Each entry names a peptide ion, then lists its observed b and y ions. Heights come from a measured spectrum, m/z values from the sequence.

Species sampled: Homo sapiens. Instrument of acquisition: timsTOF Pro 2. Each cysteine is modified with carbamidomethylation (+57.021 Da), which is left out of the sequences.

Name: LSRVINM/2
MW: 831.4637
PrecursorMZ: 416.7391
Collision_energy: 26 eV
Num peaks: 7
264.1013 52 y_2
357.2245 23 b_3
456.2929 33 b_4
569.3770 81 b_5
632.3549 32 y_5
683.4199 47 b_6
719.3868 100 y_6

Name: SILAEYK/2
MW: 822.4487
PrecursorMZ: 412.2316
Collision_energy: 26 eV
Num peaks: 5
310.1761 100 y_2
439.2187 77 y_3
510.2558 82 y_4
623.3399 60 y_5
736.4240 83 y_6

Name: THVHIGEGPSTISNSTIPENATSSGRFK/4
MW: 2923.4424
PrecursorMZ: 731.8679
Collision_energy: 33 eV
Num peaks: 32
416.2090 30 b_8^2
475.2412 54 b_4
484.2514 48 y_9^2
558.7753 33 b_11^2
588.3253 34 b_5
594.3358 10 y_5
597.2991 100 y_11^2
615.3173 50 b_12^2
645.3467 33 b_6
653.8411 59 y_12^2
658.8333 44 b_13^2
681.3679 18 y_6
704.3650 39 y_13^2
715.8548 45 b_14^2
747.8810 58 y_14^2
759.3708 33 b_15^2
774.3893 27 b_7
782.4155 39 y_7
804.9025 49 y_15^2
831.4108 23 b_8
848.4185 34 y_16^2
853.4526 37 y_8
904.9605 5 y_17^2
955.4843 41 y_18^2
967.4955 16 y_9
979.4843 17 b_19^2
999.0004 69 y_19^2
1015.4955 32 b_10
1096.5382 33 y_10
1116.5432 13 b_11
1169.0695 31 y_23^2
1193.5909 66 y_11

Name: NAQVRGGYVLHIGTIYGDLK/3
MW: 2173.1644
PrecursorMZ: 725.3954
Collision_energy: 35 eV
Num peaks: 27
260.1969 40 y_2
432.2453 28 y_4
558.8060 27 y_10^2
595.3086 25 y_5
598.3202 87 b_11^2
654.8622 100 b_12^2
664.8823 54 y_12^2
683.3583 13 b_7
683.3729 31 b_13^2
733.8968 39 b_14^2
790.4388 38 b_15^2
803.4354 43 y_15^2
809.4404 26 y_7
846.4217 3 b_8
866.4618 35 y_8
871.9705 28 b_16^2
945.4901 32 b_9
957.9947 48 b_18^2
979.5459 31 y_9
995.0494 42 y_18^2
1014.5367 22 b_19^2
1030.5680 40 y_19^2
1058.5741 43 b_10
1116.6047 16 y_10
1195.6331 17 b_11
1229.6888 25 y_11
1308.7172 15 b_12

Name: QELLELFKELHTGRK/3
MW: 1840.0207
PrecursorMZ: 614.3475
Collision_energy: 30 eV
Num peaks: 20
258.1085 45 b_2
356.2166 39 y_6^2
360.2354 29 y_3
420.7379 52 y_7^2
461.2831 32 y_4
484.2766 37 b_4
598.3420 40 y_5
614.8617 39 y_10^2
679.3830 100 y_11^2
690.8797 32 b_11^2
711.4260 20 y_6
726.4033 19 b_6
735.9250 57 y_12^2
792.4670 45 y_13^2
840.4686 41 y_7
856.9883 37 y_14^2
873.4716 46 b_7
968.5636 27 y_8
1115.6320 12 y_9
1228.7161 16 y_10

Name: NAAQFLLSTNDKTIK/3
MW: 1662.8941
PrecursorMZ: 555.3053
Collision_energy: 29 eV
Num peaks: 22
257.1244 41 b_3
260.1969 75 y_2
361.2445 69 y_3
453.7482 76 y_8^2
489.3395 51 y_4
510.2902 51 y_9^2
532.2514 47 b_5
566.8323 80 y_10^2
604.3665 48 y_5
640.3665 53 y_11^2
645.3355 58 b_6
704.3958 73 y_12^2
718.4094 46 y_6
739.9143 73 y_13^2
758.4196 41 b_7
759.4016 53 b_14^2
775.4329 100 y_14^2
819.4570 69 y_7
906.4891 38 y_8
1019.5732 58 y_9
1132.6572 37 y_10
1279.7256 30 y_11

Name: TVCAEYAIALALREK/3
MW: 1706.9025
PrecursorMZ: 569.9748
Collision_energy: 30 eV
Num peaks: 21
400.7531 22 y_7^2
432.1911 26 b_4
457.2951 33 y_8^2
492.8137 32 y_9^2
545.3406 18 y_4
561.2337 30 b_5
574.3453 27 y_10^2
616.3777 50 y_5
638.8666 40 y_11^2
674.3852 30 y_12^2
724.2971 3 b_6
729.4617 24 y_6
754.4005 100 y_13^2
781.4058 21 b_14^2
795.3342 35 b_7
800.4988 36 y_7
803.9347 19 y_14^2
913.5829 29 y_8
984.6201 13 y_9
1147.6833 11 y_10
1276.7260 11 y_11

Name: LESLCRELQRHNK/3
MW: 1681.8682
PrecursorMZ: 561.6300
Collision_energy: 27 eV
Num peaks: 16
243.1339 37 b_2
261.1557 47 y_2
330.1660 44 b_3
341.6908 49 y_5^2
398.2328 37 y_6^2
443.2500 4 b_4
462.7541 9 y_7^2
620.8200 36 y_9^2
677.3621 44 y_10^2
682.3743 23 y_5
711.8672 41 b_11^2
720.8781 80 y_11^2
768.8886 38 b_12^2
785.3994 100 y_12^2
888.4244 23 b_7
1001.5084 34 b_8

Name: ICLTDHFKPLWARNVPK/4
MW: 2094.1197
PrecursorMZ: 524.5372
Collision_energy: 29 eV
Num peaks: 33
244.1656 83 y_2
274.1220 100 b_2
342.7112 34 y_6^2
343.2340 26 y_3
435.7509 53 y_7^2
457.2769 21 y_4
488.2537 24 b_4
508.2551 35 b_8^2
540.8193 89 y_9^2
556.7815 77 b_9^2
603.2807 32 b_5
604.8668 64 y_10^2
613.3235 39 b_10^2
613.3780 27 y_5
678.4009 63 y_11^2
684.4152 75 y_6
706.3632 38 b_11^2
740.3396 23 b_6
746.9304 54 y_12^2
804.4439 56 y_13^2
854.9677 75 y_14^2
870.4944 58 y_7
876.9538 37 b_14^2
887.4080 17 b_7
911.5098 36 y_15^2
926.4880 21 b_15^2
983.5785 35 y_8
1015.5030 22 b_8
1080.6312 96 y_9
1112.5558 23 b_9
1208.7262 13 y_10
1355.7947 16 y_11
1607.8805 3 y_13

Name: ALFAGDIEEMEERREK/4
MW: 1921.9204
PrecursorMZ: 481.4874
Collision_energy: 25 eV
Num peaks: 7
403.2340 71 b_4
553.7666 42 y_8^2
575.2824 13 b_6
618.2879 49 y_9^2
760.8541 100 y_12^2
796.3727 49 y_13^2
817.4091 29 b_8

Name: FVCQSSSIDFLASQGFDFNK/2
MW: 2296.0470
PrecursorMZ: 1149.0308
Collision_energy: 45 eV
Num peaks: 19
407.1747 8 b_3
408.2242 62 y_3
523.2511 55 y_4
535.2333 57 b_4
622.2654 100 b_5
670.3195 53 y_5
709.2974 28 b_6
727.3409 69 y_6
855.3995 29 y_7
909.4135 41 b_8
942.4316 69 y_8
1013.4687 49 y_9
1024.4404 60 b_9
1126.5527 35 y_10
1171.5088 27 b_10
1273.6212 53 y_11
1284.5929 40 b_11
1388.6481 36 y_12
1570.7206 29 b_14

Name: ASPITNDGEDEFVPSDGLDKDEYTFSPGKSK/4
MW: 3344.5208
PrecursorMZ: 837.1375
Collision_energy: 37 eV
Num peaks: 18
507.7664 39 y_9^2
516.3140 46 y_5
603.3461 68 y_6
693.8486 26 y_12^2
699.3308 43 b_7
750.4145 49 y_7
751.3621 80 y_13^2
836.4149 75 y_15^2
885.3948 21 b_9
893.9283 100 y_16^2
985.9707 76 y_18^2
1000.4218 71 b_10
1014.5255 31 y_9
1035.5049 77 y_19^2
1129.4644 77 b_11
1173.5604 39 y_21^2
1276.5328 53 b_12
1386.6899 17 y_12

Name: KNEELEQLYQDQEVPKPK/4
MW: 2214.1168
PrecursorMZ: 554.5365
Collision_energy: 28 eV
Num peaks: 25
244.1656 46 y_2
372.1878 29 b_3
372.2605 83 y_3
469.3133 51 y_4
470.7585 51 y_8^2
492.7535 57 b_8^2
501.2303 87 b_4
534.7878 45 y_9^2
568.3817 51 y_5
574.2852 57 b_9^2
614.3144 71 b_5
616.3195 55 y_10^2
638.3144 15 b_10^2
672.8615 100 y_11^2
695.8279 17 b_11^2
697.4243 23 y_6
736.8908 45 y_12^2
743.3570 50 b_6
801.4121 27 y_13^2
825.4829 31 y_7
871.4156 23 b_7
922.4755 19 y_15^2
940.5098 44 y_8
984.4996 32 b_8
1147.5630 4 b_9

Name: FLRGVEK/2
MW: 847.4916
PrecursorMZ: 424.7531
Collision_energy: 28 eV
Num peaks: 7
276.1554 35 y_2
417.2609 53 b_3
474.2823 54 b_4
573.3508 50 b_5
588.3464 65 y_5
701.4304 28 y_6
702.3933 100 b_6